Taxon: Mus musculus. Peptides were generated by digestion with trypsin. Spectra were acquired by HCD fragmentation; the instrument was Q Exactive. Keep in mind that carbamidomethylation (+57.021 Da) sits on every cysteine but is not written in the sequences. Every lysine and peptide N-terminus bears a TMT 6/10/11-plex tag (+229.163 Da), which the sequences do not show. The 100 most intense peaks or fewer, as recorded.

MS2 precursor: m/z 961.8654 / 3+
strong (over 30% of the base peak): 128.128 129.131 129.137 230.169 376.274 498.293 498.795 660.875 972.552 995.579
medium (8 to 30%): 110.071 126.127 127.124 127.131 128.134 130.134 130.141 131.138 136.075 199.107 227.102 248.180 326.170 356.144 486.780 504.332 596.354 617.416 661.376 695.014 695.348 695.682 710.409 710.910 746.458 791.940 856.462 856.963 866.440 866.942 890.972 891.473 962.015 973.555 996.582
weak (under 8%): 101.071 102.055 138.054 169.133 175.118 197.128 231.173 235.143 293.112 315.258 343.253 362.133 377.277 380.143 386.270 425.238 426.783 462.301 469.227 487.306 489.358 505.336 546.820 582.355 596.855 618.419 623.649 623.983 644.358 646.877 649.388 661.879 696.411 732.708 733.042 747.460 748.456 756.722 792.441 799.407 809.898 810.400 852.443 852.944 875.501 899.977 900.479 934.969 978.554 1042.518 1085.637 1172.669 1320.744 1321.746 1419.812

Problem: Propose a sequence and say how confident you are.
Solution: RLGPGGLDPVEVYESLPEELQK
Estimated confidence: 99%
Could also be: none

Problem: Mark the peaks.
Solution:
m/z 376.274: y1
m/z 504.332: y2
m/z 617.416: y3
m/z 746.458: y4
m/z 875.501: y5
m/z 972.552: y6
m/z 486.780: y6²⁺
m/z 1085.637: y7
m/z 1172.669: y8
m/z 386.270: b1
m/z 995.579: b8
m/z 498.293: b8²⁺
m/z 546.820: b9²⁺
m/z 596.354: b10²⁺
m/z 1320.744: b11
m/z 660.875: b11²⁺
m/z 1419.812: b12
m/z 710.409: b12²⁺
m/z 791.940: b13²⁺
m/z 856.462: b14²⁺
m/z 899.977: b15²⁺
m/z 487.306: y2-NH3
m/z 978.554: b8-NH3
m/z 890.972: b15-H2O²⁺
m/z 169.133: internal PV-CO
m/z 197.128: internal PV
m/z 199.107: internal PE-CO
m/z 227.102: internal PE
m/z 293.112: internal YE
m/z 326.170: internal LDP
m/z 356.144: internal PEE
m/z 362.133: internal YES-H2O
m/z 380.143: internal YES
m/z 425.238: internal LDPV
m/z 469.227: internal LPEE
m/z 101.071: imm. Q
m/z 102.055: imm. E
m/z 136.075: imm. Y
m/z 230.169: cleaved tag
m/z 126.127: tag reporter
m/z 127.124: tag reporter
m/z 127.131: tag reporter
m/z 128.128: tag reporter
m/z 128.134: tag reporter
m/z 129.131: tag reporter
m/z 129.137: tag reporter
m/z 130.134: tag reporter
m/z 130.141: tag reporter
m/z 131.138: tag reporter
m/z 231.173: cleaved tag 13C
m/z 377.277: y1 13C
m/z 498.795: b8²⁺ 13C
m/z 505.336: y2 13C
m/z 596.855: b10²⁺ 13C
m/z 618.419: y3 13C
m/z 661.376: b11²⁺ 13C
m/z 661.879: b11²⁺ 13C2
m/z 710.910: b12²⁺ 13C
m/z 747.460: y4 13C
m/z 792.441: b13²⁺ 13C
m/z 856.963: b14²⁺ 13C
m/z 891.473: b15-H2O²⁺ 13C
m/z 900.479: b15²⁺ 13C
m/z 973.555: y6 13C
m/z 996.582: b8 13C
m/z 1321.746: b11 13C

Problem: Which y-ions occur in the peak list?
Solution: y1, y2, y3, y4, y5, y6, y7 and y8.